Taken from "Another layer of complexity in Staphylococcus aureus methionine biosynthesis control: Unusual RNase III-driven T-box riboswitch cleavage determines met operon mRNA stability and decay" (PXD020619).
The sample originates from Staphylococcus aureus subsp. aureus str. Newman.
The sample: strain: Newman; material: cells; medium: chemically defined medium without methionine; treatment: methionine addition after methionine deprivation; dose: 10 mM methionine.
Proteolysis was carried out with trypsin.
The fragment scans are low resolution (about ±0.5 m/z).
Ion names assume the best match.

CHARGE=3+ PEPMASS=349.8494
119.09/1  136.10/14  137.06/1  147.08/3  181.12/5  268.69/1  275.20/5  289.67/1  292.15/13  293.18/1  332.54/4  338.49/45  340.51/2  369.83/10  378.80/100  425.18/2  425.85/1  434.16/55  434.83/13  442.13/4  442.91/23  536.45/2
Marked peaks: 136.10 [imm. Y] | 275.20 [b2-NH3] | 292.15 [b2] | 369.83 [y6-H2O 2+] | 378.80 [y6 2+] | 442.91 [y7 2+]
Peptide call: YQGYTNK(+8)R(+10)
Confidence: 0.99
Elemental formula: C33[13C]12H68N8[15N]6O14 | Mass error: -0.0 ppm | Share of listed intensity explained: 54% | Backbone bonds with an ion: 2 of 7 | Protein match: Large ribosomal subunit protein uL23 (rplW, A6QJ90) | Protein positions: 68-75 | Observed mass: 1046.526 Da